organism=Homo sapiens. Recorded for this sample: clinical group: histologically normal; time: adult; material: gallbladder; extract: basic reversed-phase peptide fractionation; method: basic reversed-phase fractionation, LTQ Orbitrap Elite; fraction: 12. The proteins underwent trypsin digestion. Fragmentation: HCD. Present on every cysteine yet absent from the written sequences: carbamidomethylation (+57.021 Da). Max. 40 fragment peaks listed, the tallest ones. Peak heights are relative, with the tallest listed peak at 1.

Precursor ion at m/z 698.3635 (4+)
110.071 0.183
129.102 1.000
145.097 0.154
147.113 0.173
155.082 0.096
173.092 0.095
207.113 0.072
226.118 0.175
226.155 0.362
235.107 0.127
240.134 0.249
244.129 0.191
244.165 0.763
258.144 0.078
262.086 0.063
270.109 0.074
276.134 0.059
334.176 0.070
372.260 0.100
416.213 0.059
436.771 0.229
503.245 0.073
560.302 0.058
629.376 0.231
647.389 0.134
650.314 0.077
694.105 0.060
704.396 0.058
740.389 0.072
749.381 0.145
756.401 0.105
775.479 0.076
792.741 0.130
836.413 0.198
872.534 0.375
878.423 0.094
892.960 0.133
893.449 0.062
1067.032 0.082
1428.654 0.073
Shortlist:
- ATDKSFVEKLCTEQGSHPKFQKPK (confidence 99%)
Chemical formula: C123H196N34O38S | Monoisotopic mass: 2789.4170 Da | Error: +2.8 ppm | Taxon: Homo sapiens | Residues the ladder does not order: A1-T2, D3-K4, T12-H17, F20-Q21
Labelled peaks: 110.071 [H immonium], 129.102 [y1-H2O], 145.097 [a2], 147.113 [y1], 155.082 [b2-H2O], 173.092 [b2], 207.113 [int(SF-CO)], 226.155 [y2-H2O], 235.107 [int(SF)], 240.134 [int(EK-H2O)], 244.129 [int(DK)], 244.165 [y2], 258.144 [int(EK)], 262.086 [int(CT)], 270.109 [b3-H2O], 276.134 [int(FQ)], 334.176 [int(SFV)], 372.260 [y3], 416.213 [b4], 436.771 [y7 2+], 503.245 [b5], 560.302 [b10 2+], 629.376 [int(PKFQK)], 647.389 [y5], 650.314 [b6], 694.105 [parent-NH3 4+], 749.381 [b7], 756.401 [y13 2+], 775.479 [y6], 836.413 [y14 2+], 872.534 [y7], 878.423 [b8], 892.960 [y15 2+]